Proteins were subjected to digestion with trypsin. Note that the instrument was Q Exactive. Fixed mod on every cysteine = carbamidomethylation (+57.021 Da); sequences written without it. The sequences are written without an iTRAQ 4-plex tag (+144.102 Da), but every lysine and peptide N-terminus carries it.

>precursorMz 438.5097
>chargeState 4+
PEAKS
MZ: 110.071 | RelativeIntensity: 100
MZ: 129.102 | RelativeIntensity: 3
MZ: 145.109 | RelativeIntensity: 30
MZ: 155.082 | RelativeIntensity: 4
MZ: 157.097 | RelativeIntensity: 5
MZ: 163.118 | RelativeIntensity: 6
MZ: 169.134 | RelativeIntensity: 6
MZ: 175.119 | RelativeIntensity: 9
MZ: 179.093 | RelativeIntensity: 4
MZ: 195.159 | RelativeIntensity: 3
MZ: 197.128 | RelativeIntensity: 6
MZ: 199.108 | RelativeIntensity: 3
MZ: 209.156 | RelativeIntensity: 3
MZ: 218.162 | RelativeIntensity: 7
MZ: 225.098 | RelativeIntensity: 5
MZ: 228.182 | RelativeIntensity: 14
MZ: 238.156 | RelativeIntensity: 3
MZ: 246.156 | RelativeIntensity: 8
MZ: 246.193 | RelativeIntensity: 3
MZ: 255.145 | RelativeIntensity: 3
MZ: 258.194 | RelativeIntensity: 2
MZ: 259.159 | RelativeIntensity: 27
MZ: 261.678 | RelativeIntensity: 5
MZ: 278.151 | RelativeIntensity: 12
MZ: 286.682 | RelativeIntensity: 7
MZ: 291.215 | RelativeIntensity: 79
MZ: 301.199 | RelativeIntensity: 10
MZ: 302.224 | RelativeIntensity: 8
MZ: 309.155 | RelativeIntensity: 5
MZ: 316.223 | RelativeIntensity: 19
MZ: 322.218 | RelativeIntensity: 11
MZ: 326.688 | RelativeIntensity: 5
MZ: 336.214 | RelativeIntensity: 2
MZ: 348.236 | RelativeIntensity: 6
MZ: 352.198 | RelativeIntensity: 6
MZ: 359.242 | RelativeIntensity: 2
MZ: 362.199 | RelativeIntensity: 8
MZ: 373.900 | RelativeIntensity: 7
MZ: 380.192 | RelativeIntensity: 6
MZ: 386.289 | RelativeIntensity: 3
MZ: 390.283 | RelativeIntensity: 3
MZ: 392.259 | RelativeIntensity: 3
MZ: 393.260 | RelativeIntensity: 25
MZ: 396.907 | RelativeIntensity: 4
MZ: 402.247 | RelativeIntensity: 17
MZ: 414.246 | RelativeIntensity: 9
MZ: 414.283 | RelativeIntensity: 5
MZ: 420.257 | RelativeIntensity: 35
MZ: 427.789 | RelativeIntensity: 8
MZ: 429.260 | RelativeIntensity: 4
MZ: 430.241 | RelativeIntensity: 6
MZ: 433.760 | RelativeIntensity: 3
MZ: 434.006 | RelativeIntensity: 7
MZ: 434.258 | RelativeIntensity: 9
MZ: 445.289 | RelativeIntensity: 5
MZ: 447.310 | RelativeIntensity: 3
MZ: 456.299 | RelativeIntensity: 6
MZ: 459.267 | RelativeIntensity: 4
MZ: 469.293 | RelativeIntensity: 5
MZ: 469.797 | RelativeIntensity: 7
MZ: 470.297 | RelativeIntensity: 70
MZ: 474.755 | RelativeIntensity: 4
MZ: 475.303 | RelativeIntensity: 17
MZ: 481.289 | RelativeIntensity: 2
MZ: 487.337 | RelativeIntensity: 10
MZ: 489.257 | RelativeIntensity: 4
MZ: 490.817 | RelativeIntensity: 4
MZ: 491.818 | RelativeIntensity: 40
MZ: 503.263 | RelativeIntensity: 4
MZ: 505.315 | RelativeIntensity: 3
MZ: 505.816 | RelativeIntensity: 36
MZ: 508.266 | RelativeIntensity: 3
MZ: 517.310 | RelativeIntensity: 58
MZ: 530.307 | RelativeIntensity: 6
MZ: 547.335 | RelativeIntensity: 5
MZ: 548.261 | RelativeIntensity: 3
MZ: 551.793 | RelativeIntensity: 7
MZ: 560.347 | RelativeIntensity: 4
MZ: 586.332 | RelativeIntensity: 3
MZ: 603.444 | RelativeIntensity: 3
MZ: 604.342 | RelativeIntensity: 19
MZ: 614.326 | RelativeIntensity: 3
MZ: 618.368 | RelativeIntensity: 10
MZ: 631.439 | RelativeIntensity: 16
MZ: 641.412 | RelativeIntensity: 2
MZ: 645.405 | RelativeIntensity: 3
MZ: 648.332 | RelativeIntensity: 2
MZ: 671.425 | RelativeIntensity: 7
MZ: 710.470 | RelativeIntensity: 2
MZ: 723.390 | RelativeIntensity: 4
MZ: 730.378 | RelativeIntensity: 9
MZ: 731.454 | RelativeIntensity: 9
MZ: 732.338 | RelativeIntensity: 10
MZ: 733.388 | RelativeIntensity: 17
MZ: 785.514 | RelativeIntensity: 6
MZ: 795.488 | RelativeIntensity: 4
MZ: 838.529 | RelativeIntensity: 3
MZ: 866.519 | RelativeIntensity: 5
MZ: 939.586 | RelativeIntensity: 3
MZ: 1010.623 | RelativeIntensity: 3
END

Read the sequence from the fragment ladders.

The precursor m/z of 438.5097 at charge 4+ translates to a neutral mass of 1750.010 Da.

Reading from the C-terminal end, the y series starts at water plus a proton (19.018):
y1 291.215: +272.197 = K(+144.10)
y2 420.257: +129.042 = E
y3 517.310: +97.053 = P
y4 604.342: +87.032 = S
Spacing between the final y ion and MH+: 1146.67 = an unread stretch

b fragments, read from the N-terminus, starting with one proton (1.007):
b1 246.156: +245.149 = T with the terminal +144.10
b2 359.242: +113.086 = L/I
b3 631.439: +272.197 = K(+144.10)
b5 785.514: +154.075 = tentatively G + P, order unknown
b7 939.586: +154.072 = tentatively G + P, order unknown
b8 1010.623: +71.037 = A

Given the precursor mass, the b ion at 1010.623 and the y ion at 604.342 break bonds that are 137.06 apart: H

Result: TLK<154.075><154.072>AHSPEK, incomplete where a mass is shown. L is written for L/I.

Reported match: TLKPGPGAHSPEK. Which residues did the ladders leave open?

154.075: PG, 154.074 by calculation
154.072: PG, 154.074 by calculation
Calculated mass 1750.010 Da; observed 1750.010 Da.

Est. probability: 0.99
Fragment ions: 110.071 [imm(H)], 145.109 [whole tag], 155.082 [int(PG)], 218.162 [a1], 225.098 [int(HS)], 246.156 [b1], 259.159 [y3++], 291.215 [y1], 309.155 [int(PGPG)], 316.223 [b3++], 359.242 [b2], 362.199 [y5-H2O++], 380.192 [int(PGPGA)], 386.289 [int(LK)], 393.260 [b5++], 402.247 [y2-H2O], 420.257 [y2], 434.006 [p-H2O++++], 434.258 [p-NH3++++], 470.297 [b7++], 474.755 [y8-H2O++], 503.263 [y9-H2O++], 505.816 [b8++], 517.310 [y3], 551.793 [y10-H2O++], 586.332 [y4-H2O], 603.444 [a3], 604.342 [y4], 631.439 [b3], 723.390 [y5-H2O], 785.514 [b5], 939.586 [b7], 1010.623 [b8]